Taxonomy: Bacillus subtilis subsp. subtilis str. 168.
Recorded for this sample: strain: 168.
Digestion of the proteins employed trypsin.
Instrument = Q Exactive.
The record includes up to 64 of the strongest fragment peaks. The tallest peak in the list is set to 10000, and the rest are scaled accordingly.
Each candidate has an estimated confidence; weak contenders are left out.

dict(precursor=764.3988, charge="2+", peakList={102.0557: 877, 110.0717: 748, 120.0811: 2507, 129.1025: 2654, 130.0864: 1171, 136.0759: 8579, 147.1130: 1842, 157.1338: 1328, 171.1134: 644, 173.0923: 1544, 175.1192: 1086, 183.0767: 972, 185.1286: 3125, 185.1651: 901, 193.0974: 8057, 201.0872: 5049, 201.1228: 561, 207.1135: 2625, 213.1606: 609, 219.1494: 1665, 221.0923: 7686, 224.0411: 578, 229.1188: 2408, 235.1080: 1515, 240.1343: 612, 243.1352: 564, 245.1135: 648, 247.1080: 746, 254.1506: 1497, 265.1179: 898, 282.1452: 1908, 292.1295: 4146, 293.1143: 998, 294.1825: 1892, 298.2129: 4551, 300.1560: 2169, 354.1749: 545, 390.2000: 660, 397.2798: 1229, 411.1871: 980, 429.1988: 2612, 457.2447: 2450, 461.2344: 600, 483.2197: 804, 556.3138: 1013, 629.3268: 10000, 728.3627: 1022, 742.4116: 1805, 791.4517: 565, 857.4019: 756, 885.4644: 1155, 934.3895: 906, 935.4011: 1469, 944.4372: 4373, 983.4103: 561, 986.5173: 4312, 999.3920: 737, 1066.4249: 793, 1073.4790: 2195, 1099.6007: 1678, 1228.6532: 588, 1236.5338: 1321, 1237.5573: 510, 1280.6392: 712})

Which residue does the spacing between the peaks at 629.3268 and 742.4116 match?
Observed difference: 113.0848. Matching residue: leucine or isoleucine (L/I). Residue mass: 113.0841.

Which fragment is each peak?
629.3268 = y6, 201.0872 = b2, 986.5173 = y9, 129.1025 = y1-H2O, 429.1988 = b4, 300.1560 = b3, 282.1452 = b3-H2O, 147.1130 = y1, 742.4116 = y7, 1099.6007 = y10, 173.0923 = a2, 130.0864 = y1-NH3, 885.4644 = y8, 411.1871 = b4-H2O, 183.0767 = b2-H2O, 102.0557 = a1, 483.2197 = int. PAANE, 390.2000 = y3, 240.1343 = int. PAA, 461.2344 = y4, 1228.6532 = y11, 354.1749 = int. PAAN

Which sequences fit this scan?
* EAVEITE[+14.0157]IPAANEK | 0.90

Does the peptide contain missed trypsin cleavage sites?
It has none.

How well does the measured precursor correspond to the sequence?
The mass error is +0.2 ppm, as the calculated m/z is 764.3987.

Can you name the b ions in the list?
b2, b3 and b4.